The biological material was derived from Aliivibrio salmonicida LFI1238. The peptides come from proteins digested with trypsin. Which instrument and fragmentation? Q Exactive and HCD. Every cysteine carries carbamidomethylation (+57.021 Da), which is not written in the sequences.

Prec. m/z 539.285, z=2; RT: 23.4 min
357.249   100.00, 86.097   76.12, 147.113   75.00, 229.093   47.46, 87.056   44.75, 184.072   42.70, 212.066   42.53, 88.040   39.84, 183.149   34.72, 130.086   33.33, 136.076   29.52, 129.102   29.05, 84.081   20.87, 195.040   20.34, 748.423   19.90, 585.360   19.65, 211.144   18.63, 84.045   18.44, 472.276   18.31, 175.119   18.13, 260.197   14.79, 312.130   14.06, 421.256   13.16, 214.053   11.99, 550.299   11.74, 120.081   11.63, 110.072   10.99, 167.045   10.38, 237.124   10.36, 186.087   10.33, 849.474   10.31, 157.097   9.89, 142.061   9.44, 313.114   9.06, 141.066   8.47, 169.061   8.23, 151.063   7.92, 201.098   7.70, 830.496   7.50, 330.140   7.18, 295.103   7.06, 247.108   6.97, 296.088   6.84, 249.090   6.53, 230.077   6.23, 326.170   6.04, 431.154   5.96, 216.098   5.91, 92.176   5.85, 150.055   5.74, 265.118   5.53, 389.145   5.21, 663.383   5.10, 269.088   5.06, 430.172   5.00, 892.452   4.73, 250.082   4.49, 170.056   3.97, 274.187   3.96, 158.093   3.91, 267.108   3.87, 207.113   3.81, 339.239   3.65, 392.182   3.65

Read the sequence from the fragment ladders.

Neutral mass 1076.555 Da (precursor m/z 539.285, 2+).

Take water plus a proton (19.018) as the start and read the y series from the C-terminus:
y1 147.113: +128.095 = K
y2 260.197: +113.084 = L/I
y3 357.249: +97.052 = P
y4 472.276: +115.027 = D
y5 585.360: +113.084 = L/I
y6 748.423: +163.063 = Y
y7 849.474: +101.051 = T
Beyond the last y ion, up to the whole peptide (MH+): 228.09 = possibly M + P, or N + N

b-ion series, N-terminus onward, starting at 1.007 (a proton):
b2 229.093: +228.086 = possibly M + P, or N + N
b3 330.140: +101.047 = T

Combined: [228.086 Da]TYLDPLK. These steps give only the mass of each gap. L is written for L/I.

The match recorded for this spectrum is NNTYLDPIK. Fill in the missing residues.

Gap 228.086 -> NN (228.086)
The whole peptide comes to 1076.550 Da, against 1076.555 measured.

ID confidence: 99%
Marked peaks:
84.081 → immonium K-NH3
86.097 → immonium L/I
87.056 → a1
88.040 → immonium D
129.102 → y1-H2O
130.086 → y1-NH3
136.076 → immonium Y
147.113 → y1
183.149 → int. PI-CO
201.098 → a2
211.144 → int. PI
212.066 → b2-NH3
216.098 → int. NT
229.093 → b2
237.124 → int. TY-CO
247.108 → int. TY-H2O
260.197 → y2
265.118 → int. TY
312.130 → b3-H2O
313.114 → b3-NH3
326.170 → int. LDP
330.140 → b3
339.239 → y3-H2O
357.249 → y3
392.182 → int. YLD
472.276 → y4
585.360 → y5
748.423 → y6
849.474 → y7
Probably mixed in: ANDNLEFVR/2 at m/z 539.27, with y1 175.119, b2 186.087, y2 274.187, y3 421.256, y4 550.299, y5 663.383, y7 892.452